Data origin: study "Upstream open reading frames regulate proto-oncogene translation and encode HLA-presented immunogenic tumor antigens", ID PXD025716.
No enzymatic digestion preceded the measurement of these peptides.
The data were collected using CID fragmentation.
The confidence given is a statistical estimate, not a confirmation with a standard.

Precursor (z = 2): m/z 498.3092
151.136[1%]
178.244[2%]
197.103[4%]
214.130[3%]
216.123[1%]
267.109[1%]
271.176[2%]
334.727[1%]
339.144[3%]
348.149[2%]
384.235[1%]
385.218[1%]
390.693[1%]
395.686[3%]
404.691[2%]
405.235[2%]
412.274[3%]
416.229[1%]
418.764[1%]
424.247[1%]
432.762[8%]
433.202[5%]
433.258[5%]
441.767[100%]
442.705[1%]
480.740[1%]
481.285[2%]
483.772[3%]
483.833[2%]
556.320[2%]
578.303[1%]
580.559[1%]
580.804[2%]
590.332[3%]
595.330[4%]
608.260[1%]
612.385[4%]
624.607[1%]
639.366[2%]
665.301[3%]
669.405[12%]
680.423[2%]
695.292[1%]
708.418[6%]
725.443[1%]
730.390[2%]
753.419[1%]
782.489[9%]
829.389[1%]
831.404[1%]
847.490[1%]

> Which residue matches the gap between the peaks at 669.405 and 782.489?
Measured gap 113.084 versus residue mass 113.084: a match to leucine or isoleucine (L/I).

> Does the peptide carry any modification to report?
No, none.

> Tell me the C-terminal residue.
Leucine or isoleucine [L/I].

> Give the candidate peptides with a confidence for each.
GRIGPNIRL
How sure: very strong

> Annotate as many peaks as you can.
669.405,y6
782.489,y7
432.762,b8^2
708.418,b7
595.330,b6
197.103,b2-NH3
612.385,y5
214.130,b2
271.176,y2-NH3
680.423,a7
481.285,b5
384.235,b4
424.247,b8-NH3^2
847.490,b8-NH3
578.303,b6-NH3

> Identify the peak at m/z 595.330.
The annotation at m/z 595.330 is b6, which stands for the first 6 residues (GRIGPN), charge 1+.

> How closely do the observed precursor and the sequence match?
Compared with the calculated m/z (498.3091), the error amounts to +0.3 ppm.

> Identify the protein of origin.
Protein-tyrosine kinase 2-beta (PTK2B, Q14289), residues 78 to 86.